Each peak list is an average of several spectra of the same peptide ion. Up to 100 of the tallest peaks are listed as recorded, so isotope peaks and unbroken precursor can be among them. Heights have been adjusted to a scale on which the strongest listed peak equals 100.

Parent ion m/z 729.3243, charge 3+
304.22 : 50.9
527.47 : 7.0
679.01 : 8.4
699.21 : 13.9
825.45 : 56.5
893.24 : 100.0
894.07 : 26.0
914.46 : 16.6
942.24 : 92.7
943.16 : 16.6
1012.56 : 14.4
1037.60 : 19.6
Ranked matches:
* MRLS(ph)TDIDHLVDQYDER | about even, 50%
* MRLST(ph)DIDHLVDQYDER | about even, 40%
These differ only in where the modification sits.
Peak labels for the first candidate:
  304.22 y2
  825.45 y6
  1037.60 y8
  1012.56 b8
  942.24 b15(2+)
  914.46 b8-H3PO4
  893.24 b15-H3PO4(2+) or y14(2+)

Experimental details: The sample originates from Plasmodium falciparum. Precursor fragmentation: CID. Fragments were measured at unit resolution, so match them within 0.5 m/z.